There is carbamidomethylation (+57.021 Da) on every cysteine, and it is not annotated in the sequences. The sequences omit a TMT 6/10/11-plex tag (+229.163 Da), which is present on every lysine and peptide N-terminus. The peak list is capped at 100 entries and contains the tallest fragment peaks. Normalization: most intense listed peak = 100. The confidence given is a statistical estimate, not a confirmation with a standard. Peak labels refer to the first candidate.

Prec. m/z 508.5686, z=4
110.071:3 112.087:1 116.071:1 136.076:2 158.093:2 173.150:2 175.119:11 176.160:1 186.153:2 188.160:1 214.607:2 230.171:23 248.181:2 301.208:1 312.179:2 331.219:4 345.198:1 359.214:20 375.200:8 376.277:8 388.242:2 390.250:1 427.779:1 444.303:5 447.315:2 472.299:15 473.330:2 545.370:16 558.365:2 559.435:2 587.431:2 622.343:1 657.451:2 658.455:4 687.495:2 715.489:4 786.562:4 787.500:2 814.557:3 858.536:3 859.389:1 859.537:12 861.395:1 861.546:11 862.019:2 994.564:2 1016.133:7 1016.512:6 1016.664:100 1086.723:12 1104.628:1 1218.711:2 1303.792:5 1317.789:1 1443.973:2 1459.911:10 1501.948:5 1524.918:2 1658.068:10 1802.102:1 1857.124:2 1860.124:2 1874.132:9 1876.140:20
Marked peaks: [(175.119, "y1"), (375.200, "y3"), (1104.628, "y8"), (587.431, "b1"), (715.489, "b2"), (814.557, "b3"), (158.093, "y1-NH3"), (559.435, "a1"), (687.495, "a2"), (786.562, "a3"), (1016.133, "precursor++"), (112.087, "immonium R-NH3"), (230.171, "cleaved tag")]
Candidate peptides: {"KQVLGTKVDAER": "fairly confident, 90%"}
PTMs: only the fixed ones
Mass error: -0.2 ppm
Share of listed intensity explained: 18%
Bonds covered: 6 of 11
Source protein: Ubiquitin-conjugating enzyme E2 R1 (CDC34, P49427)
Organism: Homo sapiens
Measured neutral mass: 2030.245 Da
Order not fixed by the main ion series: G5-D9, A10-E11

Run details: Derived from Homo sapiens. The protease used was trypsin. Acquisition instrument: Q Exactive HF-X. Charge deconvolution was applied to those fragments whose charge was readable.